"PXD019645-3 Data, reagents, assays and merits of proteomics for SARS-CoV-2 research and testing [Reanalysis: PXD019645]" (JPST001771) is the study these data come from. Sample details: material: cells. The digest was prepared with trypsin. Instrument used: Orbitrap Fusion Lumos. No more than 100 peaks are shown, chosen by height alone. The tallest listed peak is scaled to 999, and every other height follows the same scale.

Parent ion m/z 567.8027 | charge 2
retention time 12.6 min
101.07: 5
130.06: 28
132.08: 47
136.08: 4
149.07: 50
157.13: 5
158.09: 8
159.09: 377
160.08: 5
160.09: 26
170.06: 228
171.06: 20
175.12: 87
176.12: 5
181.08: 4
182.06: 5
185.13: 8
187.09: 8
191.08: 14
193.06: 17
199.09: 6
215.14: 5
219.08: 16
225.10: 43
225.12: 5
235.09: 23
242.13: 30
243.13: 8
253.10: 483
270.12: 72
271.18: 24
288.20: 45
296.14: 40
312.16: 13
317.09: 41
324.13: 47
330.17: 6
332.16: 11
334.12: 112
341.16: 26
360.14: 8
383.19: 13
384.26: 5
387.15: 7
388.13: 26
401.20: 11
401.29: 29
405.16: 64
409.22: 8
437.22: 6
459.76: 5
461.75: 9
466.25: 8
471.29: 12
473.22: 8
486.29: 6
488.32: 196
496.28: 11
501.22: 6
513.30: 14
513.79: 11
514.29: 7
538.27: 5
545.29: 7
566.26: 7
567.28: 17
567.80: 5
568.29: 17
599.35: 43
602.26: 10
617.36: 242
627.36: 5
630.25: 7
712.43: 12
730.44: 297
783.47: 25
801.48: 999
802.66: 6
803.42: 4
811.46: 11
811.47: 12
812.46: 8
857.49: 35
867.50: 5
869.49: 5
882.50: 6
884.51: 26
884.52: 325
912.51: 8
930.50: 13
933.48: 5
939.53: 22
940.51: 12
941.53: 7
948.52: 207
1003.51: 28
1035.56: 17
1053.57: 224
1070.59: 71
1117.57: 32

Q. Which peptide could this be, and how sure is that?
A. WM[Oxidation]ALESILR - very high

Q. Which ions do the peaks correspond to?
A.
y1 +R: 175.12
y2 +L: 288.20
y3 +I: 401.29
y4 +S: 488.32
y5 +E: 617.36
y6 +L: 730.44
y7 +A: 801.48
y8 +M[Oxidation]: 948.52
b2 +WM[Oxidation]: 334.12
b3 +A: 405.16
y1-NH3: 158.09
y2-NH3: 271.18
y3-NH3: 384.26
y5-H2O: 599.35
y6-H2O: 712.43
y7-H2O: 783.47
y8-CH4SO: 884.52
y8-H2O: 930.50
y8-NH3++: 466.25
b2-CH4SO: 270.12
b3-CH4SO: 341.16
b3-H2O: 387.15
p++: 567.80
AL-CO internal: 157.13
AL internal: 185.13
M[Oxidation]A-CO internal: 191.08
LE-CO internal: 215.14
M[Oxidation]A internal: 219.08
LE-H2O internal: 225.12
LE internal: 243.13
LES internal: 330.17
M[Oxidation]AL internal: 332.16
ALES internal: 401.20
imm W: 159.09
imm W 13C: 160.09
y1 13C: 176.12

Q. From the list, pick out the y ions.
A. y1, y2, y3, y4, y5, y6, y7 and y8.